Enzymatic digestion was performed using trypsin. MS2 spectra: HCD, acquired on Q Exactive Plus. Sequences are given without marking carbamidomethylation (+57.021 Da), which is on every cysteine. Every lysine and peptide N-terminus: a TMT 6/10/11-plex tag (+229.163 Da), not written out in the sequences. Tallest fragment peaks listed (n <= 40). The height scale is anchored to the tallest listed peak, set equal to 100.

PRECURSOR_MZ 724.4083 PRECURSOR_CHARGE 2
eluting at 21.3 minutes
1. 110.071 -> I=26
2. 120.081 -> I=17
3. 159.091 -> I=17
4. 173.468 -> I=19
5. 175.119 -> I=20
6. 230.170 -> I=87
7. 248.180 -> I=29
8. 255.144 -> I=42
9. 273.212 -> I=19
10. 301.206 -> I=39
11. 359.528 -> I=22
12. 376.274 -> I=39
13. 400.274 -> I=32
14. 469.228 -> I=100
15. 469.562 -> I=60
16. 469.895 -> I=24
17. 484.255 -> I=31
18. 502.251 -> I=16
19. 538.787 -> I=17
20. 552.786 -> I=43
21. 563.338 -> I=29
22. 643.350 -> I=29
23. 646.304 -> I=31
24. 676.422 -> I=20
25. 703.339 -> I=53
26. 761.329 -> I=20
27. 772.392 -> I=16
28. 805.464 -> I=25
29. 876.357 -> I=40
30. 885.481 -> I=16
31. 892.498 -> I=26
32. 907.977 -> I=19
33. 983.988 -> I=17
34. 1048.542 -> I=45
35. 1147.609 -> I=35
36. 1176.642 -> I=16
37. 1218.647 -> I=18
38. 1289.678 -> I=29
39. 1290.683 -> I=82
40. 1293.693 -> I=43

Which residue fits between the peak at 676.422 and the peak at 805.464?
A gap of 129.042 fits glutamate (E), residue mass 129.043.

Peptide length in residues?
A total of 11 residues.

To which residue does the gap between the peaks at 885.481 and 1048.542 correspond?
The gap is 163.061, which matches tyrosine (Y), residue mass 163.063.

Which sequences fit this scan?
AVYIESIGNPR
Confidence: near certain, 99%
Other contenders: none

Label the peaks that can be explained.
y1 (175.12); y6 (643.35); y7 (772.39); y8 (885.48); y9 (1048.54); y10 (1147.61); b1 (301.21); b2 (400.27); b3 (563.34); b4 (676.42); b5 (805.46); b6 (892.50); b9 (1176.64); y2-NH3 (255.14); a1 (273.21); whole tag (230.17)

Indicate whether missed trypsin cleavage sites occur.
No, none.

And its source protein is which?
O-acetylhomoserine aminocarboxypropyltransferase (CTHT_0008580, G0S034, Chaetomium thermophilum), residues 151 to 161.

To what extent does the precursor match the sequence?
The calculated value is m/z 724.4090, and the resulting error is -0.9 ppm.